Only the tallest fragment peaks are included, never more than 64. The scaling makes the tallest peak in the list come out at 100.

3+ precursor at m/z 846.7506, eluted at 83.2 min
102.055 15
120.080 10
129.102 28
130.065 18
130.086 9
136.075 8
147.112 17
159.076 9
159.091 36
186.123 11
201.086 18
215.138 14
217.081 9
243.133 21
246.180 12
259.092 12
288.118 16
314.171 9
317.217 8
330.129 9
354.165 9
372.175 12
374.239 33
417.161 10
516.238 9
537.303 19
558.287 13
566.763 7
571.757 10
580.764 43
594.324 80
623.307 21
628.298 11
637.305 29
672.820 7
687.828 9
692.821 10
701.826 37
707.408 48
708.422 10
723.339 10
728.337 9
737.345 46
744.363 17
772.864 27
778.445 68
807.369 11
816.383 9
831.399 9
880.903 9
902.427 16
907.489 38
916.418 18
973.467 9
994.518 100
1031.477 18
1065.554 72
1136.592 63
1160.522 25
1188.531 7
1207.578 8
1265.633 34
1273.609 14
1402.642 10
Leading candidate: GKDKEWSAEELEAASEALGYGAVK 0.99
Modified residues: none | Elemental formula: C111H172N28O40 | Calculated monoisotopic mass: 2537.2286 Da | Precursor error: +0.6 ppm | Matched intensity: 91% | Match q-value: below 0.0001 | Protein match: arginine--tRNA ligase (AXG93_3459s1170, A0A176W4C6) | Location: 512-535 | Organism: Marchantia polymorpha | Measured neutral mass: 2537.230 Da
Peak annotations: Imm-E (102.055), y1-H2O (129.102), y1-NH3 (130.086), Imm-Y (136.075), y1 (147.112), int SA (159.076), Imm-W (159.091), b2 (186.123), int AE (201.086), int EL-CO (215.138), int SE (217.081), int EL (243.133), y2 (246.180), int EE (259.092), int SAE (288.118), int LEA (314.171), y3 (317.217), int AEE (330.129), int EEL-H2O (354.165), int EEL (372.175), y4 (374.239), int SAEE (417.161), b9++ (516.238), y5 (537.303), b5 (558.287), b10-H2O++ (571.757), b10++ (580.764), y6 (594.324), b11-H2O++ (628.298), b11++ (637.305), b12-H2O++ (692.821), b12++ (701.826), y7 (707.408), b13-H2O++ (728.337), b13++ (737.345), b6 (744.363), b14++ (772.864), y8 (778.445), b15-H2O++ (807.369), b15++ (816.383), b7 (831.399), b16++ (880.903), b8 (902.427), y9 (907.489), b17++ (916.418), y10 (994.518), b9 (1031.477), y11 (1065.554), y12 (1136.592), b10 (1160.522), y13 (1265.633), b11 (1273.609), b12 (1402.642)

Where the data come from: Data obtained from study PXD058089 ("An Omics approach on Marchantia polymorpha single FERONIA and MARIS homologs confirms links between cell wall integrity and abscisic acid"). The sample under study is from Marchantia polymorpha. The proteins had been digested by trypsin. Fragmentation by HCD; spectra measured on Q Exactive Plus.